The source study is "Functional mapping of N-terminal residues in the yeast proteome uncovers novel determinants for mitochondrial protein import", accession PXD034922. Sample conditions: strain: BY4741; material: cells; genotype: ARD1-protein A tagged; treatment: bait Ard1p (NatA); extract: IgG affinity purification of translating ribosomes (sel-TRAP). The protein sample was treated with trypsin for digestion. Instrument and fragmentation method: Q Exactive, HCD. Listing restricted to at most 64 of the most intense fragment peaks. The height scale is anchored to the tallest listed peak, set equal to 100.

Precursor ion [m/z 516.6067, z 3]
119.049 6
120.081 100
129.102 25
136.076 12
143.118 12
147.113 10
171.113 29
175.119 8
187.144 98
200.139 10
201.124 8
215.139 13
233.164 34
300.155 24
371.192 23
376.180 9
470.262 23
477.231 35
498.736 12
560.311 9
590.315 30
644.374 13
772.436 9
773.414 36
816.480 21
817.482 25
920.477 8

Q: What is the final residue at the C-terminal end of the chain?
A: K (lysine).

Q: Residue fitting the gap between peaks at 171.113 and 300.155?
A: Gap 129.042: glutamate (E), residue mass 129.043.

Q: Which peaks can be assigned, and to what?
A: 147.113 = y1 | 376.180 = y3 | 477.231 = y4 | 590.315 = y5 | 171.113 = b2 | 300.155 = b3 | 470.262 = b5 | 129.102 = y1-18 | 143.118 = a2 | 187.144 = int. IT-28 | 215.139 = int. IT | 371.192 = int. AEVA | 120.081 = Imm-F

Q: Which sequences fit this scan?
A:
* VAEVAVQNFITNDK | 0.99

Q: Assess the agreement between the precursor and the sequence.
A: The calculated value is m/z 516.6070, and the resulting error is -0.5 ppm.

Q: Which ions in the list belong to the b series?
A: b2, b3 and b5.

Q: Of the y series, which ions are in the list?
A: y1, y3, y4 and y5.